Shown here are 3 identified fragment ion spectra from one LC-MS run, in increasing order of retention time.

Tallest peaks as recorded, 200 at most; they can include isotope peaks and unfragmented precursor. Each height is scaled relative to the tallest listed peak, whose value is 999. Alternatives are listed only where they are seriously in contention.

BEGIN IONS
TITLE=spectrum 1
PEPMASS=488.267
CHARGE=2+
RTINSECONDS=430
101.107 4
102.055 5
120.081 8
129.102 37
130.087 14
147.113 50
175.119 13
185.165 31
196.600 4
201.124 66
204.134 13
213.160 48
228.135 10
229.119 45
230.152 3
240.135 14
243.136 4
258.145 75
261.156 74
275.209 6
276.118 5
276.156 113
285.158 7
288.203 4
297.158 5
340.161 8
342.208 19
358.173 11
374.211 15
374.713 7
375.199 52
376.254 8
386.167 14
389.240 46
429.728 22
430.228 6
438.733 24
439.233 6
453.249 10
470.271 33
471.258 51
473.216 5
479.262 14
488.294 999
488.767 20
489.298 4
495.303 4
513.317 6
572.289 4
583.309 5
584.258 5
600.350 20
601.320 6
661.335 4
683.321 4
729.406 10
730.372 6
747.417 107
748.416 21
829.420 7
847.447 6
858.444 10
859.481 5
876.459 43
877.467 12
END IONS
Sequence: VEFSHTKK (0.99)
Labelled peaks: y6 (747.417); a2 (201.124); y1 (147.113); b2 (229.119); y7 (876.459); y1-H2O (129.102); y7^2+ (438.733); y7-H2O^2+ (429.728); y6 13C (748.416); y5 (600.350); y6^2+ (374.211); precursor-H2O^2+ (479.262); y1-NH3 (130.087); y7 13C (877.467); b3-H2O (358.173); y6-H2O (729.406); y7-H2O (858.444); y3 (376.254); imm(F) (120.081); y6^2+ 13C (374.713); b7 (829.420); y4 (513.317); y7^2+ 13C (439.233); y2 (275.209); y7-H2O^2+ 13C (430.228); imm(E) (102.055); int FSHT (473.216); y4-H2O (495.303); b6-H2O (683.321); imm(K) (101.107); int TK (230.152)

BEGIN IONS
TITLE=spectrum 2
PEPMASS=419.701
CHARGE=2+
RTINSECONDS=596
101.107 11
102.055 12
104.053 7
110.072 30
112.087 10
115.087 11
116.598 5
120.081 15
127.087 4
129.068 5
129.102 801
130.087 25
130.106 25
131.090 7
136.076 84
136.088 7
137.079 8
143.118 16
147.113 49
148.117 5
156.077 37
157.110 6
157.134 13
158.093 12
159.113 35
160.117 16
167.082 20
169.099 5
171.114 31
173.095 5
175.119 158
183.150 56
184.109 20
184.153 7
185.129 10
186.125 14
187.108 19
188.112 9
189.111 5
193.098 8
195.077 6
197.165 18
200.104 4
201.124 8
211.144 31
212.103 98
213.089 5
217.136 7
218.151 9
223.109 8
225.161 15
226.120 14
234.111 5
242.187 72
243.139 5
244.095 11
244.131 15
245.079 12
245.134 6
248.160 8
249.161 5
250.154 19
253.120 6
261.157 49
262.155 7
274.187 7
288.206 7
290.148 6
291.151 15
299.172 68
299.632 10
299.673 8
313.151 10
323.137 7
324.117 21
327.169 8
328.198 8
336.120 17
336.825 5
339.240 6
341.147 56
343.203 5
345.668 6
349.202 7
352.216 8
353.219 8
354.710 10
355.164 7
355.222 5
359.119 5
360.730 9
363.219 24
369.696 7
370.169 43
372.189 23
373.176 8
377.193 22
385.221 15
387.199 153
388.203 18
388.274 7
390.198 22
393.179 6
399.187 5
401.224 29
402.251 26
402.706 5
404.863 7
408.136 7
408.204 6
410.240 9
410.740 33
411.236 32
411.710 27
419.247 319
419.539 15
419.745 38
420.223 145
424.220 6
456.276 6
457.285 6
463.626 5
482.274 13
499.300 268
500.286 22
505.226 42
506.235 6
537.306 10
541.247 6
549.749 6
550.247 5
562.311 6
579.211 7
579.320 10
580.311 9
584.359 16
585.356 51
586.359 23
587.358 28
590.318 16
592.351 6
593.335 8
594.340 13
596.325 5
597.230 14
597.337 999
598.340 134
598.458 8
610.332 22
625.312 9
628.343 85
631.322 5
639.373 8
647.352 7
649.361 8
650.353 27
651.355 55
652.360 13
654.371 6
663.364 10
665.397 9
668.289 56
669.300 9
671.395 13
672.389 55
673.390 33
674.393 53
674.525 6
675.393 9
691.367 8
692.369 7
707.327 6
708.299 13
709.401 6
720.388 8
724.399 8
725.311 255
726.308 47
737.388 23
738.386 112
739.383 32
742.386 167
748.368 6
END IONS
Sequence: IGYDENK (0.90)
Labelled peaks: y1-H2O (129.102); y6 (725.311); imm(Y) (136.076); y5 (668.289); y1 (147.113); y2 (261.157); y6 13C (726.308); y4 (505.226); b2 (171.114); y1-H2O 13C (130.106); y1-NH3 (130.087); y3-H2O (372.189); y3 (390.198); a2 (143.118); y2-NH3 (244.131); imm(E) (102.055); imm(K) (101.107); imm(Y) 13C (137.079); y3-NH3 (373.176); y1-NH3 13C (131.090); y4^2+ (253.120); y1 13C (148.117)

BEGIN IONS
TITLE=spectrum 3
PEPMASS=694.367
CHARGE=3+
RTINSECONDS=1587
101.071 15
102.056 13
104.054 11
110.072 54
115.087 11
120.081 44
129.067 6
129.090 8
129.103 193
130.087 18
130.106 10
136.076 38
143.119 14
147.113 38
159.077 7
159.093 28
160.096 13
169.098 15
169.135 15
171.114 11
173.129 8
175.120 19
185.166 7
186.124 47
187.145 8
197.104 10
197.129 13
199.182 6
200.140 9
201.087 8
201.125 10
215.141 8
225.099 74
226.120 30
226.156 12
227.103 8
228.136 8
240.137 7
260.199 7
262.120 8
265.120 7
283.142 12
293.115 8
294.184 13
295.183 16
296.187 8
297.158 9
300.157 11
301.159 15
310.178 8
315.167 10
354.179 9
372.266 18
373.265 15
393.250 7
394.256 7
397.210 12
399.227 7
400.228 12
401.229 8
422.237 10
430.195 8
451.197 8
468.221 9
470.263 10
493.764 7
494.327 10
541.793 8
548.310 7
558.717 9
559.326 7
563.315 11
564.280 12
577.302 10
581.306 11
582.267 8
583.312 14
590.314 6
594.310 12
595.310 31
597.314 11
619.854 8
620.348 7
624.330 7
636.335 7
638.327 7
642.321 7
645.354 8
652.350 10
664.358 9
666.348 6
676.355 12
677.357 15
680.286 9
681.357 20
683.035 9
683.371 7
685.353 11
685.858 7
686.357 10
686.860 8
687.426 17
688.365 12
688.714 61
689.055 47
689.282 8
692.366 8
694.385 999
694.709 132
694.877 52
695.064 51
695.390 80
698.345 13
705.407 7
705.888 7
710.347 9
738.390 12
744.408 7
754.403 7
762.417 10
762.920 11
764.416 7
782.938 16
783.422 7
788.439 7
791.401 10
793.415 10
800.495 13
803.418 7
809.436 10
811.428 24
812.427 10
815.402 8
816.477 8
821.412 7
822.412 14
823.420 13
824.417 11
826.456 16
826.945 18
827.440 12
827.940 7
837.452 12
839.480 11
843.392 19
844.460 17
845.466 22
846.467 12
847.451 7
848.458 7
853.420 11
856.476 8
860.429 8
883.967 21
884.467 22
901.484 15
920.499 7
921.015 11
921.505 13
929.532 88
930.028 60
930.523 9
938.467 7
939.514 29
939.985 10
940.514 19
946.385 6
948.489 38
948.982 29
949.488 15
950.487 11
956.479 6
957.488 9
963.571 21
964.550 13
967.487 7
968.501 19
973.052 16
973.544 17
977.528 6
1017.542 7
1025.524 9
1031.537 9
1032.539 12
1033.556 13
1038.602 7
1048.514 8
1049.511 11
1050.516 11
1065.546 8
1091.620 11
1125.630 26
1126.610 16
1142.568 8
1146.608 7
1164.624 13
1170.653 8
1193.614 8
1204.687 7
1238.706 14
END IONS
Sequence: GKEDGADGIISVKLDSVSYK (0.99)
Labelled peaks: y1-H2O (129.103); b2 (186.124); imm(Y) (136.076); y1 (147.113); y18^2+ (948.489); y8 (939.514); y18^2+ 13C (948.982); y10 (1125.630); y7 (811.428); y17^2+ 13C (884.467); y17^2+ (883.967); b9 (843.392); y8 13C (940.514); y1-NH3 (130.087); y16^2+ (826.456); b2-NH3 (169.098); y18^2+ 13C2 (949.488); y11 (1238.706); y5 (583.312); y6 (698.345); imm(E) (102.056); y8-H2O (921.505); y3 (397.210); precursor-H2O^3+ (688.365); y10^2+ (563.315); y14^2+ 13C (762.920); y8^2+ (470.263); b3 (315.167); y18-NH3^2+ (939.985); y1-H2O 13C (130.106); y7 13C (812.427); y14^2+ (762.417); b16^2+ (793.415); b3-H2O (297.158); b4 (430.195); y11^2+ (619.854); b12 (1142.568); y2 (310.178); b10-H2O (938.467); int DGII (399.227); y9 (1038.602); b10 (956.479)
Apparently also in the isolation window: HSPEIGKELQYLANKNLK, 3+, precursor 694.72. Ions: b2 (225.099); y2 (260.199); b4 (451.197); b5 (564.280); y8 (963.571); y9 (1091.620)

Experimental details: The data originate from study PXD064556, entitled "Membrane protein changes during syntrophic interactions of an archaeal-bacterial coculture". Organisms in this study: Nitratidesulfovibrio vulgaris str. Hildenborough and Methanococcus maripaludis S2. Experimental condition: treatment: monoculture; material: whole cells; medium: CCMA medium, anaerobic, 37 °C; time: stationary phase. The protease here was trypsin. Data were collected with HCD fragmentation on Orbitrap Exploris 480.